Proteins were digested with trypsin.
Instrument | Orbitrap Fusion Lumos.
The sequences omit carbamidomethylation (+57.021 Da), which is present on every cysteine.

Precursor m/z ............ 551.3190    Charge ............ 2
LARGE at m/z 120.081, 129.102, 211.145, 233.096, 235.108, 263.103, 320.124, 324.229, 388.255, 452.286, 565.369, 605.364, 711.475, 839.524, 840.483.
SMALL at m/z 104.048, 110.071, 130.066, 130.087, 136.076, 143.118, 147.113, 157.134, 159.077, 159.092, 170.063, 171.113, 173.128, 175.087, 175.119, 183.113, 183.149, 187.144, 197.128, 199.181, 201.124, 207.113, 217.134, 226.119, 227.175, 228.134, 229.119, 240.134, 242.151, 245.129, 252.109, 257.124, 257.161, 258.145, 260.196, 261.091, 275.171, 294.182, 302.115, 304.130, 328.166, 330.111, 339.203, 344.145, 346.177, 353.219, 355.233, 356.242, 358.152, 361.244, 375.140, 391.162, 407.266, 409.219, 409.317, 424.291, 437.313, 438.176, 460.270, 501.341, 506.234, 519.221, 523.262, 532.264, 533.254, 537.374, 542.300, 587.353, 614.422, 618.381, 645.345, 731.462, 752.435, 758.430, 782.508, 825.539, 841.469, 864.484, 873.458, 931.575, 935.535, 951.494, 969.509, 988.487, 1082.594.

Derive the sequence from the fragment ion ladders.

Since the precursor at m/z 551.3190 has charge 2+, its neutral mass is 1100.623 Da.

Starting from water plus a proton (19.018), the y series reads from the C-terminus:
y1 147.113: +128.095 = K
y2 275.171: +128.058 = Q
y3 388.255: +113.084 = L/I
y4 501.341: +113.086 = L/I
y5 614.422: +113.081 = L/I
y6 711.475: +97.053 = P
y7 782.508: +71.033 = A
Final y -> MH+: 319.12 = a gap that this step does not resolve

The b ladder begins at 1.007 (a proton) and is read from the N-terminus:
b2 263.103: +262.096 = possibly D + F, or M + M (order not shown)
b3 320.124: +57.021 = G
b4 391.162: +71.038 = A

Putting the steps together: [262.096 Da]GAPLLLQK. This is not a full sequence. I and L are not distinguished.

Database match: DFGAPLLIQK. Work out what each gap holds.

DF weighs 262.095, for the gap of 262.096.
The peptide's calculated mass is 1100.623 Da.

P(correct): 99%
Annotation:
| m/z | ion |
|---|---|
| 235.108 | a2 |
| 711.475 | y6 |
| 320.124 | b3 |
| 263.103 | b2 |
| 120.081 | Imm-F |
| 324.229 | int. PLL |
| 565.369 | int. PLLIQ |
| 388.255 | y3 |
| 129.102 | y1-H2O |
| 211.145 | int. PL |
| 501.341 | y4 |
| 147.113 | y1 |
| 258.145 | y2-NH3 |
| 275.171 | y2 |
| 356.242 | y6++ |
| 437.313 | int. PLLI |
| 782.508 | y7 |
| 391.162 | b4 |
| 199.181 | int. LL-CO |
| 257.161 | y2-H2O |
| 130.087 | y1-NH3 |
| 242.151 | int. IQ |
| 183.149 | int. PL-CO |
| 339.203 | int. GAPL |
| 227.175 | int. LL |
| 302.115 | b3-H2O |
| 614.422 | y5 |
| 226.119 | int. GAP |
| 355.233 | int. LIQ |